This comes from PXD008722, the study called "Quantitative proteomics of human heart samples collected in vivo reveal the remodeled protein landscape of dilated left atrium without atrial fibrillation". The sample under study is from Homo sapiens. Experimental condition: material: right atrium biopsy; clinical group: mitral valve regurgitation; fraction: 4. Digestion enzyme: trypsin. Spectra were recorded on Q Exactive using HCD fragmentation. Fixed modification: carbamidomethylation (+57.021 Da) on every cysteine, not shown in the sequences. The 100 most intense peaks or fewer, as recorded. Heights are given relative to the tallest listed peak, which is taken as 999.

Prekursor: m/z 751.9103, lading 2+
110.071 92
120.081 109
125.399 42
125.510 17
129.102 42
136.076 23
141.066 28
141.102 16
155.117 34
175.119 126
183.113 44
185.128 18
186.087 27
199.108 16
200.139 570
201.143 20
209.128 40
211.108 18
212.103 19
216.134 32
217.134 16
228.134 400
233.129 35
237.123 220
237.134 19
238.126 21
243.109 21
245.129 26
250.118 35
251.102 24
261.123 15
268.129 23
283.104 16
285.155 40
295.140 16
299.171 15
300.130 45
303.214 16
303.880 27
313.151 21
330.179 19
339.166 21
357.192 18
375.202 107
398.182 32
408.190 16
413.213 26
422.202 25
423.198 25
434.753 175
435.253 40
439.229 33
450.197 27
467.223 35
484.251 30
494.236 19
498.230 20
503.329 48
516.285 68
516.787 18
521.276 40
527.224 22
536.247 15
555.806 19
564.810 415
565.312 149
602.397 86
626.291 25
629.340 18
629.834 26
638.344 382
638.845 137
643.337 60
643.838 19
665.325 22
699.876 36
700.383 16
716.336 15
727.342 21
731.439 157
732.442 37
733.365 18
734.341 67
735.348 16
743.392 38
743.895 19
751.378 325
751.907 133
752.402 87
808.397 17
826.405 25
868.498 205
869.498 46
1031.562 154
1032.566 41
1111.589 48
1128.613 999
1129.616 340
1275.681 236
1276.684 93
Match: NIFPYHEVTVKR, very strong, 99%
Calculated mass: 1501.8041 Da | Precursor error: +1.3 ppm | Intensity explained: 76% | Cleavages seen: 9 of 11 | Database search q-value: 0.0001 | Protein: Glycogen debranching enzyme (AGL, P35573) | Position in protein: 1304-1315 | Organism: Homo sapiens | Observed mass: 1501.806 Da
Peak assignments:
ion	m/z
y9	1128.613
a2	200.139
y9 2+	564.810
b2	228.134
y10 2+	638.344
y9 13C	1129.616
y10	1275.681
y7	868.498
y7 2+	434.753
y6	731.439
y8	1031.562
y9 2+ 13C	565.312
y10 2+ 13C	638.845
precursor 2+	751.907
y1	175.119
imm(F)	120.081
b3	375.202
y10 13C	1276.684
imm(H)	110.071
y5	602.397
y8 2+	516.285
y4	503.329
y9-NH3	1111.589
y7 13C	869.498
y8 13C	1032.566
y7 2+ 13C	435.253
internal IFPY	521.276
precursor-NH3 2+	743.392
y6 13C	732.442
internal HEVT	467.223
internal PY-CO	233.129
internal PYH	398.182
y10-NH3 2+	629.834
internal FP	245.129
internal PYHEV	626.291
imm(Y)	136.076
internal PYHE	527.224
internal PYHEVT	727.342
a2 13C	201.143
y9-H2O 2+	555.806
precursor-NH3 2+ 13C	743.895
b3-H2O	357.192
b2-NH3	211.108
y10-H2O 2+	629.340
y8 2+ 13C	516.787
y2	303.214
internal FPY	408.190
internal FP-CO	217.134
internal PY	261.123